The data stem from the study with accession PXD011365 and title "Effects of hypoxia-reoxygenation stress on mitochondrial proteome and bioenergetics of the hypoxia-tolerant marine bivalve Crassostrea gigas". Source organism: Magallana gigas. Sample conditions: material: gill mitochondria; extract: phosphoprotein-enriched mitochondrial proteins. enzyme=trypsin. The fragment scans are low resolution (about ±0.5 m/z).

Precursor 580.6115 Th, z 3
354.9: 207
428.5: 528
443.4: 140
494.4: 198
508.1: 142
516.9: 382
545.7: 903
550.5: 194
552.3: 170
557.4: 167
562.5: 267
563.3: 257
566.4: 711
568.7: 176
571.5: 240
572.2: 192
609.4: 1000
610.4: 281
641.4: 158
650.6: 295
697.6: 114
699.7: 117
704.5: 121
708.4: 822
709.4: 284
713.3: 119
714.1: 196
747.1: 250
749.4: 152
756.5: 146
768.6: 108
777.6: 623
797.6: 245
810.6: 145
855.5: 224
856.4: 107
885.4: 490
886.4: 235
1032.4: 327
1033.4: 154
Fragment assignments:
* 494.4 = y4
* 609.4 = y5
* 708.4 = y6
* 354.9 = y6++
* 855.5 = y7
* 428.5 = y7++
* 550.5 = y9++
* 713.3 = y11++
* 777.6 = y12++
* 641.4 = b5
* 885.4 = b7
* 443.4 = b7++
* 1032.4 = b8
* 516.9 = b8++
* 566.4 = b9++
* 697.6 = b11++
* 747.1 = b12++
* 797.6 = b13++
* 704.5 = y11-H2O++
* 557.4 = b9-H2O++
* 610.4 = y5 13C
* 709.4 = y6 13C
* 856.4 = y7 13C
* 886.4 = b7 13C
* 1033.4 = b8 13C
Top candidate: SVQYYDEFVDFVTK, secure
Intensity explained: 70% | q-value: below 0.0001 | Residues the ladder does not order: S1-V2, D6-E7